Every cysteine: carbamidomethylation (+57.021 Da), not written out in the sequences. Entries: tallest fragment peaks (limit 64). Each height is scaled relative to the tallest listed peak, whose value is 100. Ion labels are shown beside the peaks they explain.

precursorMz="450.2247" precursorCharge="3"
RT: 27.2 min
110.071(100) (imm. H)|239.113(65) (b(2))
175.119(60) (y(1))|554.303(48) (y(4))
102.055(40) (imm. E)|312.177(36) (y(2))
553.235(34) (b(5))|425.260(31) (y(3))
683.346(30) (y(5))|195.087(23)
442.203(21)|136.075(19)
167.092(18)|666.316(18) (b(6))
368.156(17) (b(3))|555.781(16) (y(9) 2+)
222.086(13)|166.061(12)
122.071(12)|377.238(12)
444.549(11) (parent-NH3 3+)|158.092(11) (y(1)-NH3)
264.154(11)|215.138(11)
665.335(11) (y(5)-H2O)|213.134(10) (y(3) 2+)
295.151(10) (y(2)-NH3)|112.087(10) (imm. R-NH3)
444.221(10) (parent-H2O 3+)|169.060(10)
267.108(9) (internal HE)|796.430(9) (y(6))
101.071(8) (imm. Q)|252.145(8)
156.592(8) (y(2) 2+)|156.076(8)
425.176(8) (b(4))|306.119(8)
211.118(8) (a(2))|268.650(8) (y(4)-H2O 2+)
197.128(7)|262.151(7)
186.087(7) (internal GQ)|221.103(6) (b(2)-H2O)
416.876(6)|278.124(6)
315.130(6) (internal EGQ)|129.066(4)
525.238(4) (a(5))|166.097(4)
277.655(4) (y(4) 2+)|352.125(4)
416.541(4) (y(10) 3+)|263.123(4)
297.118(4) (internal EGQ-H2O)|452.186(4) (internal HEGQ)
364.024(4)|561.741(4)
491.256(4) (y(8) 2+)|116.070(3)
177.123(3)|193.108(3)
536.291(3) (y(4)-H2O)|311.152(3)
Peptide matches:
#1 THEGQLEEIHR - 99%
PTMs: none
Formula: C56H89N19O20
Mass error: -0.6 ppm
Backbone bonds with an ion: 10 of 10
Protein match: BMA-LMN-1, isoform c (Bma-lmn-1, A0A1I9G628)
Location: 235-245
Neutral mass: 1347.652 Da
Residues whose order the peaks leave open: none

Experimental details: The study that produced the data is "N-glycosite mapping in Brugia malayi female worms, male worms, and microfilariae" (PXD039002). Sample organism: Brugia malayi. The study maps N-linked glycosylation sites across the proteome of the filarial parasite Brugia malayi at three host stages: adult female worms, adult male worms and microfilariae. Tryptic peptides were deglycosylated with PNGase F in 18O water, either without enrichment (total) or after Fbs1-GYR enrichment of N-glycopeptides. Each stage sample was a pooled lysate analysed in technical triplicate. Conditions of this sample: material: whole worms; time: adult female; treatment: PNGase F deglycosylation in 18O water; extract: total tryptic peptides (no enrichment). Peptides were generated by digestion with trypsin. MS instrument: Q Exactive | fragmentation: HCD.